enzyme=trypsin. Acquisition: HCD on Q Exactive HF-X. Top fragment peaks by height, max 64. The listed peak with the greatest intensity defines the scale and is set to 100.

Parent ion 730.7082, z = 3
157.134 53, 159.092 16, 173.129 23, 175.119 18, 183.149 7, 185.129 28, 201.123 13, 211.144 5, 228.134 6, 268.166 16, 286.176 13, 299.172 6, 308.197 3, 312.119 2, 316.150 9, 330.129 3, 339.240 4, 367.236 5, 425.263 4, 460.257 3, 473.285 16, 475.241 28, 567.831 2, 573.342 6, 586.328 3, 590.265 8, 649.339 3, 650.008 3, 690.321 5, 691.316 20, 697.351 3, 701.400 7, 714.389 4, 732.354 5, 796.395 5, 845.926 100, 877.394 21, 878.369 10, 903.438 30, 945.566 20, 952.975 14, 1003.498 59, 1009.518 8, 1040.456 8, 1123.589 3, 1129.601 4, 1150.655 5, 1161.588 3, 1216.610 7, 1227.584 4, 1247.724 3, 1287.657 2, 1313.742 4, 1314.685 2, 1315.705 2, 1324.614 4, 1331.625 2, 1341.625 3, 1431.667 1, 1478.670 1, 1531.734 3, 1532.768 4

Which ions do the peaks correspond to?
175.119: y1+; 475.241: y3+; 590.265: y4+; 691.316: y5+; 877.394: y6+; 1040.456: y7+; 1324.614: y10+; 845.926: y13++; 903.438: y14++; 952.975: y15++; 1003.498: y16++; 185.129: b2+; 286.176: b3+; 1150.655: b11+; 268.166: b3-H2O+; 367.236: b4-H2O+; 157.134: a2+; 173.129: int. TV-CO; 183.149: int. PI-CO; 201.123: int. TV; 211.144: int. PI; 228.134: int. NL; 316.150: int. TVD; 159.092: W immonium

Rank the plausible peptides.
AITVDPIRGNLYWTDWNR, firm, 99%
Likely interfering peptide: KM(ox)ALIQMGSVEEAVQALIELHNHDLGENHHLR (5+), giving 425.263: y3+; 460.257: b4+; 573.342: b5+; 701.400: b6+